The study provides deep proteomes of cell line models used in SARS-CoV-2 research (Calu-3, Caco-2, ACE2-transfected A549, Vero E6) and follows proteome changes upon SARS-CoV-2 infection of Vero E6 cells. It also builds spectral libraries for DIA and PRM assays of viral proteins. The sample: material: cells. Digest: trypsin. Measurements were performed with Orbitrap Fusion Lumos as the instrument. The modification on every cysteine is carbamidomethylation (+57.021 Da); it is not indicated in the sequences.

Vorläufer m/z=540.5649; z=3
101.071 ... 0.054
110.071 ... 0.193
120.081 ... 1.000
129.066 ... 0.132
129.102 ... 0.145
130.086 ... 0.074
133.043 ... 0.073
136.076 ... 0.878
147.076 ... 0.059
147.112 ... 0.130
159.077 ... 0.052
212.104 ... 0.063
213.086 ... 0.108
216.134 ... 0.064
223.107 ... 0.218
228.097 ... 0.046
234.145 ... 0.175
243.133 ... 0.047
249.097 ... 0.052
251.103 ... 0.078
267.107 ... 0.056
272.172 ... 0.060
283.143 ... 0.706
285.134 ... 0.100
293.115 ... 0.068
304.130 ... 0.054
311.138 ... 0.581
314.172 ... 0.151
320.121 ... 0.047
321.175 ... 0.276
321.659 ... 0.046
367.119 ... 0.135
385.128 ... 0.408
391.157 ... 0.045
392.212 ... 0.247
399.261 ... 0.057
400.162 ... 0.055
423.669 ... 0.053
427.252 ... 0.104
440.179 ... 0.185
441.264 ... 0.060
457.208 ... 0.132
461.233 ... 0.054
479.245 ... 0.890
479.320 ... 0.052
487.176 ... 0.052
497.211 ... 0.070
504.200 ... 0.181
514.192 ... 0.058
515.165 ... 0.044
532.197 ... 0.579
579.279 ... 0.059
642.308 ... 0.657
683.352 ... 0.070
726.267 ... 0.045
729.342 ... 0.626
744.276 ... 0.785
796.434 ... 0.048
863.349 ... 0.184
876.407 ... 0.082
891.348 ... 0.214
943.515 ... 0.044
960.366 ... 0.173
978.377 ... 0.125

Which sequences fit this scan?
CSHFPDFSYSASSK
Confidence in the match: secure

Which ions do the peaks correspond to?
110.071 (imm. H), 120.081 (imm. F), 129.102 (y1-H2O), 130.086 (y1-NH3), 133.043 (a1), 136.076 (imm. Y), 147.112 (y1), 159.077 (int. SA), 213.086 (int. PD), 216.134 (y2-H2O), 223.107 (int. SY-CO), 234.145 (y2), 251.103 (int. SY), 285.134 (int. HF), 321.175 (y3), 321.659 (y6(2+)), 367.119 (b3-H2O), 385.128 (b3), 392.212 (y4), 461.233 (y5-H2O), 479.245 (y5), 497.211 (int. HFPD), 504.200 (a4), 532.197 (b4), 642.308 (y6), 726.267 (b6-H2O), 729.342 (y7), 744.276 (b6), 863.349 (a7), 876.407 (y8), 891.348 (b7), 960.366 (b8-H2O), 978.377 (b8)

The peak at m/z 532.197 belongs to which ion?
Assignment for m/z 532.197: b4, i.e. the first 4 residues (CSHF), charge 1+.

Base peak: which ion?
Ion imm. F is the peak at m/z 120.081: the immonium ion of phenylalanine.